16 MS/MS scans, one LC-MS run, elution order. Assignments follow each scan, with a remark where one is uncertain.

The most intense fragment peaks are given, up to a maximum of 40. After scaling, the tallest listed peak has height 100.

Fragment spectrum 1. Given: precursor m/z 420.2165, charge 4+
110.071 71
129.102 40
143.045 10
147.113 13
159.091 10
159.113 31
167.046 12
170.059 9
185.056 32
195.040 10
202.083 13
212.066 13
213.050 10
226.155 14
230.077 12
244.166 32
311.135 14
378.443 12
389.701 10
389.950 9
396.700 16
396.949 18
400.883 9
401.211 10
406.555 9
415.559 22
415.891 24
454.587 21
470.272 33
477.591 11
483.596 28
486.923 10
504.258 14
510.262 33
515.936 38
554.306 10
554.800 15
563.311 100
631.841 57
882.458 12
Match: DNSVHWERPQK[Carbamidomethyl]PK
Match probability: 0.65
Other contenders: DNSVHWE[Carbamidomethyl]RPQKPK 0.05
Measured neutral mass: 1676.837 Da
Fragment assignments for the leading candidate: imm(H) = 110.07, y1-H2O = 129.10, y1 = 147.11, imm(W) = 159.09, a2 = 202.08, b2-H2O = 212.07, b2-NH3 = 213.05, y2-H2O = 226.16, b2 = 230.08, y2 = 244.17, y10+++ = 454.59, y7++ = 470.27, y11+++ = 483.60, y8-H2O++ = 554.31, y8-NH3++ = 554.80, y8++ = 563.31, y9++ = 631.84

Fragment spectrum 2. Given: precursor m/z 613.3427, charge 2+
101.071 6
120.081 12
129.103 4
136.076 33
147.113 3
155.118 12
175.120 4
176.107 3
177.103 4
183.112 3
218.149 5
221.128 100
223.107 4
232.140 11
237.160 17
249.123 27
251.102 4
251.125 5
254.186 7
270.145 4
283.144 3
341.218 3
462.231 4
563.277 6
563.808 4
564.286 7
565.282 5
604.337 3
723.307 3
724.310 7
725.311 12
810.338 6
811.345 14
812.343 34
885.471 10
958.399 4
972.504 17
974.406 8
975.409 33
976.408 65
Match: [Delta:H(2)C(2)]-VKSPELQAEAK
Match probability: 0.25
Measured neutral mass: 1224.671 Da
Fragment assignments: imm(Q) = 101.07, y1-H2O = 129.10, y1 = 147.11, y2 = 218.15, b2-NH3 = 237.16, b2 = 254.19, b3 = 341.22, p-H2O++ = 604.34, y8 = 885.47, y9 = 972.50

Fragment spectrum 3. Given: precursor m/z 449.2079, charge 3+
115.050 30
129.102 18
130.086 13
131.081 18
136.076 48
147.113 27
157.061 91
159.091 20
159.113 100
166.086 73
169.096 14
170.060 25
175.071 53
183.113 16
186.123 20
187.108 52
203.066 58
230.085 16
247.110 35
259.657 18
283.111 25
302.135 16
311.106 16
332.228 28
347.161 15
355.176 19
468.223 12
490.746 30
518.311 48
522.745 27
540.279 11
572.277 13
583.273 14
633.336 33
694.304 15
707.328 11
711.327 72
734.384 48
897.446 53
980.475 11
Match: SDVM[Oxidation]YTDWK[Carbamidomethyl]K
Match probability: 0.90
Chemical formula: C59H88N14O20S | Calculated mass: 1344.6020 Da | Measured neutral mass: 1344.602 Da
Fragment assignments: y1-H2O = 129.10, y1-NH3 = 130.09, imm(Y) = 136.08, y1 = 147.11, imm(W) = 159.09, a2 = 175.07, b2 = 203.07, y3++ = 259.66, b3 = 302.14, y2 = 332.23, y7-CH4SO++ = 490.75, y3 = 518.31, y7++ = 522.75, y8-CH4SO++ = 540.28, y8++ = 572.28, y4 = 633.34, y5 = 734.38, y6 = 897.45

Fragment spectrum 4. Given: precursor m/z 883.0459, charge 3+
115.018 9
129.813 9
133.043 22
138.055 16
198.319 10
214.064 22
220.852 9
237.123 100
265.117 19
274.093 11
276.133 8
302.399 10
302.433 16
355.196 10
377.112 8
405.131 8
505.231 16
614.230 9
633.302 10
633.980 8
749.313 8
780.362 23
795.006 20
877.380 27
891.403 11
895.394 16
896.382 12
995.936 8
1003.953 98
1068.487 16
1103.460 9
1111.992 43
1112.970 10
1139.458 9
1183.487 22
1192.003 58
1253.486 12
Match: TYC[Carbamidomethyl]SEPEKVDK[Carbamidomethyl]DNEDFQESNR
Match probability: 0.15
Other contenders: TYC[Carbamidomethyl]SEPEK[Carbamidomethyl]VDKDNEDFQESNR 0.15
Measured neutral mass: 2646.116 Da
Fragment assignments for the leading candidate: imm(C(cam)) = 133.04, a2 = 237.12, b2 = 265.12, internal FQ = 276.13, internal PEK = 355.20, internal C[Carbamidomethyl]SE = 377.11, y4 = 505.23, y5 = 633.30, y6 = 780.36, y19+++ = 795.01, p-NH3+++ = 877.38, y7 = 895.39, y16++ = 1003.95, y17++ = 1068.49, y18-NH3++ = 1103.46, y18++ = 1111.99, y19-NH3++ = 1183.49, y19++ = 1192.00, y10 = 1253.49

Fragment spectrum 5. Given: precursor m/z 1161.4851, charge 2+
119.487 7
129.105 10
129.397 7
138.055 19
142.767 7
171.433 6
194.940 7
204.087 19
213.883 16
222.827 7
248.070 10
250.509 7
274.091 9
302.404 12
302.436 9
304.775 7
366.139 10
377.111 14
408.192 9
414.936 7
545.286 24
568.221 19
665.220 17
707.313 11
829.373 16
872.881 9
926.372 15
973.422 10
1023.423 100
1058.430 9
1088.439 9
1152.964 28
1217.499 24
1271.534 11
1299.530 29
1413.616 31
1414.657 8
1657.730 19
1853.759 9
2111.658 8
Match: SC[Carbamidomethyl]ESNSPFPVH[Carbamidomethyl]PGTAEC[Carbamidomethyl]C[Carbamidomethyl]TK
Match probability: 0.90
Chemical formula: C94H144N28O35S3 | Calculated mass: 2320.9511 Da | Measured neutral mass: 2320.956 Da
Fragment assignments: b2 = 248.07, b3 = 377.11, y3 = 408.19, y4 = 568.22, b6 = 665.22, y12++ = 707.31, y14++ = 829.37, y15++ = 872.88, y8 = 926.37, y17++ = 973.42, y9 = 1023.42, b19++ = 1088.44, p-NH3++ = 1152.96, y10 = 1217.50, b11 = 1299.53, y12 = 1413.62, y14 = 1657.73

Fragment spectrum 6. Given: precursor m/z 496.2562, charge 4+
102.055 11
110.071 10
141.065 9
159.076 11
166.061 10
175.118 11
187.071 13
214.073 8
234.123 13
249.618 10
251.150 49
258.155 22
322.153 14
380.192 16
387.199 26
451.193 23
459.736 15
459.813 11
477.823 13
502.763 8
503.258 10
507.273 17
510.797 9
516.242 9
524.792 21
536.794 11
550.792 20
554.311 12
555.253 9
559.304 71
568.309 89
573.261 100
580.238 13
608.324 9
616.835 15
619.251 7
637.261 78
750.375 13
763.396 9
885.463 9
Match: LHELQEK[Carbamidomethyl]LSPLGEEM[Oxidation]R
Match probability: 0.70
Measured neutral mass: 1980.996 Da
Fragment assignments: imm(E) = 102.06, imm(H) = 110.07, internal GE-CO = 159.08, y1 = 175.12, internal GE = 187.07, b2 = 251.15, y2-CH4SO = 258.16, y2 = 322.15, b3 = 380.19, y3-CH4SO = 387.20, y3 = 451.19, b7-NH3++ = 459.74, y4-CH4SO = 516.24, b8++ = 524.79, b9-H2O++ = 559.30, b9++ = 568.31, y5-CH4SO = 573.26, y4 = 580.24, b10-NH3++ = 608.32, b10++ = 616.84, y5-H2O = 619.25, y5 = 637.26, b6 = 750.38

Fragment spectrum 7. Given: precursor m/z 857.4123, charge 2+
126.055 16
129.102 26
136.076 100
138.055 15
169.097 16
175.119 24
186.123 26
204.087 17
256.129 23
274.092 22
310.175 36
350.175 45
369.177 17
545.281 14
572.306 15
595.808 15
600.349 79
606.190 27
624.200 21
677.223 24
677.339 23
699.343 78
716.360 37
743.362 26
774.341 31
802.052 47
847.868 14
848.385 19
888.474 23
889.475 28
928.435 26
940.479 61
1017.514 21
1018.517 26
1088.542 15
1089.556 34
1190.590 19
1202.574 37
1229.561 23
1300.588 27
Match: LDK[Carbamidomethyl]AC[Carbamidomethyl]EPGVDYVYK
Match probability: 0.40
Measured neutral mass: 1712.810 Da
Fragment assignments: y1-H2O = 129.10, imm(Y) = 136.08, y2 = 310.18, internal PGVD = 369.18, y4 = 572.31, y12++ = 743.36, b6 = 774.34, b8 = 928.44, y8 = 940.48, y10 = 1229.56, y11 = 1300.59

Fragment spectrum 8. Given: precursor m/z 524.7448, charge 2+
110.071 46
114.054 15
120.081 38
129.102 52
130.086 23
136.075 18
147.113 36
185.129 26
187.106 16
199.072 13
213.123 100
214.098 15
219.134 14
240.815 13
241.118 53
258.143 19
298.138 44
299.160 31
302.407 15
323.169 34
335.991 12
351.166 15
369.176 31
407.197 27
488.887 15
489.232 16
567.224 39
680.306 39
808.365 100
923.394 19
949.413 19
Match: [Delta:H(2)C(2)]-VDGALC[Carbamidomethyl]MEK
Match probability: 0.90
Calculated mass: 1047.4729 Da | Measured neutral mass: 1047.475 Da
Fragment assignments: y1-H2O = 129.10, y1-NH3 = 130.09, y1 = 147.11, internal AL = 185.13, a2 = 213.12, b2 = 241.12, y2-H2O = 258.14, b3 = 298.14, b4-H2O = 351.17, b4 = 369.18, y3 = 407.20, y4 = 567.22, y5 = 680.31, y7 = 808.37, y8 = 923.39

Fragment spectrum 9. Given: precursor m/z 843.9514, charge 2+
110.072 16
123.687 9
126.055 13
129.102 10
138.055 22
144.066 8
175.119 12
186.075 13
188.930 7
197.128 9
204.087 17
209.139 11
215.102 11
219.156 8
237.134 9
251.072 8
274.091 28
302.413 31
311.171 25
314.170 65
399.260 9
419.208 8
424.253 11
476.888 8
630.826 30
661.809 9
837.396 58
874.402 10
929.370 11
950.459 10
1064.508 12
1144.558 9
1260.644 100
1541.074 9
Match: VDVIPVNLPGEH[Carbamidomethyl]GQR
Match probability: 0.35
Other contenders: VDVIPVNLPGE[Carbamidomethyl]HGQR 0.05
Measured neutral mass: 1685.888 Da
Fragment assignments for the leading candidate: imm(H) = 110.07, y1 = 175.12, internal PV = 197.13, b2 = 215.10, internal PVN = 311.17, b3 = 314.17, internal IPVN = 424.25, y11++ = 630.83, y7 = 837.40, y11 = 1260.64

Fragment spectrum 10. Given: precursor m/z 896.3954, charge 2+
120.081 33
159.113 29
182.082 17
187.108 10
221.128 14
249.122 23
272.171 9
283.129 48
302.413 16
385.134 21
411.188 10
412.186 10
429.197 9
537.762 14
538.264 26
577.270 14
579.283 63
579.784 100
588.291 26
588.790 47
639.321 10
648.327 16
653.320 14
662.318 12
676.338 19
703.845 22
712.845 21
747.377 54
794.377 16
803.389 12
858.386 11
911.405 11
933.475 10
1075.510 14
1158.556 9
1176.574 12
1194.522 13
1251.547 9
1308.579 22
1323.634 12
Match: PDGDVGGPWC[Carbamidomethyl]YTTNPR
Match probability: 0.90
Chemical formula: C77H110N22O26S | Calculated mass: 1790.7682 Da | Measured neutral mass: 1790.776 Da | Specificity: one end was not made by the enzyme
Fragment assignments: y2 = 272.17, b4 = 385.13, y7 = 911.41, y9 = 1194.52, y10 = 1251.55, y11 = 1308.58

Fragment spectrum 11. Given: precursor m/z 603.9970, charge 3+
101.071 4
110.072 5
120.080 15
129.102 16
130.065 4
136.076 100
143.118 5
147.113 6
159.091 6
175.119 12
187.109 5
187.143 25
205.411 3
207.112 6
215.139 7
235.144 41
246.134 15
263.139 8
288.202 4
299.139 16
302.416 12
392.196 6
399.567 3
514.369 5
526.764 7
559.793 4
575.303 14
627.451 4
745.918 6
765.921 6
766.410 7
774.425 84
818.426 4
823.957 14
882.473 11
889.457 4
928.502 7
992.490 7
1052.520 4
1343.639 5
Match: YVGGQEHFAH[Carbamidomethyl]LLILR
Match probability: 0.35
Other contenders: YVGGQEH[Carbamidomethyl]FAHLLILR 0.30; YVGGQE[Carbamidomethyl]HFAHLLILR 0.05
Measured neutral mass: 1808.969 Da
Fragment assignments for the leading candidate: imm(Q) = 101.07, imm(H) = 110.07, imm(F) = 120.08, imm(Y) = 136.08, y1 = 175.12, a2 = 235.14, b2 = 263.14, y2 = 288.20, y4 = 514.37, y5 = 627.45, y12++ = 745.92, y13-NH3++ = 765.92, y13++ = 774.43, b14++ = 818.43, y14++ = 823.96

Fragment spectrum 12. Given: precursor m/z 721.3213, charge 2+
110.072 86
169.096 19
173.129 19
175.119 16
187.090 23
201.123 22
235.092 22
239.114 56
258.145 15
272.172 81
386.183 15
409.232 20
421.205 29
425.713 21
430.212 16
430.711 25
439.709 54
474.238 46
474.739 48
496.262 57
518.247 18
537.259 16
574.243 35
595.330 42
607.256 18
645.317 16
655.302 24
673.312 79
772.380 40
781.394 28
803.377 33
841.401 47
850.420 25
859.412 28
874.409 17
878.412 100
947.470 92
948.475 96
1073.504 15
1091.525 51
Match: MMTGFAPDTDDLK
Match probability: 0.60
Measured neutral mass: 1440.628 Da
Fragment assignments: a2 = 235.09, y7 = 803.38, y8 = 874.41

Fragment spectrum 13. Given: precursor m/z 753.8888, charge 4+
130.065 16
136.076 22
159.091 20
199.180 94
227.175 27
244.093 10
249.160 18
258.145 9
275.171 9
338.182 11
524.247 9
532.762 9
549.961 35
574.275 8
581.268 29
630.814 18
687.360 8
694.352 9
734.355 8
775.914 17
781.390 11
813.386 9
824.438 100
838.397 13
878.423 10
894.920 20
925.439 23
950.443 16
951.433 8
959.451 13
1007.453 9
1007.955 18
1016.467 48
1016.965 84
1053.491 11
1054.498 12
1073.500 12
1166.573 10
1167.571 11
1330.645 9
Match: YLDKTEQWSTLPPETK[Carbamidomethyl]DHAVDLIQK
Match probability: 0.20
Other contenders: YLDKTEQWSTLPPETKDH[Carbamidomethyl]AVDLIQK 0.15
Measured neutral mass: 3011.526 Da
Fragment assignments for the leading candidate: imm(Y) = 136.08, imm(W) = 159.09, a2 = 249.16, y2-NH3 = 258.15, y2 = 275.17, b8-NH3++ = 524.25, b8++ = 532.76, y14+++ = 549.96, y13++ = 775.91, y14++ = 824.44, b7 = 878.42

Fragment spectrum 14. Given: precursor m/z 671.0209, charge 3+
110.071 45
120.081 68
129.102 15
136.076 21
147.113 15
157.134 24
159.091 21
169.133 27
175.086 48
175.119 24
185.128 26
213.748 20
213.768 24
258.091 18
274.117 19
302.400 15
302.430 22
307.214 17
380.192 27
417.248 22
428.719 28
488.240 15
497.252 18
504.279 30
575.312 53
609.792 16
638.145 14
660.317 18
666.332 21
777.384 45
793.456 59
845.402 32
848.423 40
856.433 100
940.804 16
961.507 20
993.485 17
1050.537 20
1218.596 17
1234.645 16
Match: LAVTTHGLPC[Carbamidomethyl]LAW[Oxidation]ASAQAK
Match probability: 0.90
Chemical formula: C89H143N25O26S | Calculated mass: 2010.0357 Da | Measured neutral mass: 2010.041 Da
Fragment assignments: imm(H) = 110.07, y1-H2O = 129.10, y1 = 147.11, a2 = 157.13, imm(W) = 159.09, b2 = 185.13, internal PC[Carbamidomethyl] = 258.09, internal AW[Oxidation] = 274.12, y7-H2O++ = 380.19, y4 = 417.25, y5 = 504.28, y6 = 575.31, y11++ = 609.79, y12++ = 666.33, y7 = 777.38, b8 = 793.46, y8 = 848.42, y9 = 961.51, b10 = 1050.54, y11 = 1218.60, b12 = 1234.65

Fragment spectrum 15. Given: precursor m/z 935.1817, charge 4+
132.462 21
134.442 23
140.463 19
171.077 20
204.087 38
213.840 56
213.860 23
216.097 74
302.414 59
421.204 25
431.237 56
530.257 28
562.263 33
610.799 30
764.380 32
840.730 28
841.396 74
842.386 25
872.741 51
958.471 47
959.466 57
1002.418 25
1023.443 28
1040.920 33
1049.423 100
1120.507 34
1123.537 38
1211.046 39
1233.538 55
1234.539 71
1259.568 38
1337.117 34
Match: DHSHGPPLPQGPPPLLPMSC[Carbamidomethyl]SSC[Carbamidomethyl]QHATFGTN[Deamidated]GAQR
Match probability: 0.60
Measured neutral mass: 3736.698 Da
Fragment assignments: b8++ = 421.20, y4 = 431.24, b11++ = 562.26, b12++ = 610.80, b15++ = 764.38, b8 = 841.40, y19-NH3++ = 1040.92, y19++ = 1049.42, b11 = 1123.54, y22++ = 1211.05, y23++ = 1259.57

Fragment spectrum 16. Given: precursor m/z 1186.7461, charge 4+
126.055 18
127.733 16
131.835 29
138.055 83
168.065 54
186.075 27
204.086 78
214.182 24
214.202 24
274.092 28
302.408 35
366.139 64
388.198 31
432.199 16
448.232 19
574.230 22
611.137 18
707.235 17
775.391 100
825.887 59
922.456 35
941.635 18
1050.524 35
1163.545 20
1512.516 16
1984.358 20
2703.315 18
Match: DEDTLQDPAPLEC[Carbamidomethyl]GQGFSQQENGHC[Carbamidomethyl]M[Oxidation]DTNEC[Carbamidomethyl]IQFPFVC[Carbamidomethyl]PR picked at isotope +1
Match probability: 0.45
Other contenders: DEDTLQDPAPLEC[Carbamidomethyl]GQGFSQQEN[Deamidated]GHC[Carbamidomethyl]M[Oxidation]DTNEC[Carbamidomethyl]IQFPFVC[Carbamidomethyl]PR 0.05
Measured neutral mass: 4742.955 Da (M+1 peak)
Fragment assignments for the leading candidate: y6++ = 388.20, y3 = 432.20, b5 = 574.23, y6 = 775.39, y7 = 922.46, y8 = 1050.52

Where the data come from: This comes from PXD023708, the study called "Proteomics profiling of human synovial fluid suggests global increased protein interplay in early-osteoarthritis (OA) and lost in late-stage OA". The sample originates from Homo sapiens. Sample conditions: material: synovial fluid; clinical group: knee osteoarthritis. The protease here was trypsin. How were the spectra acquired? On Q Exactive HF-X, using HCD.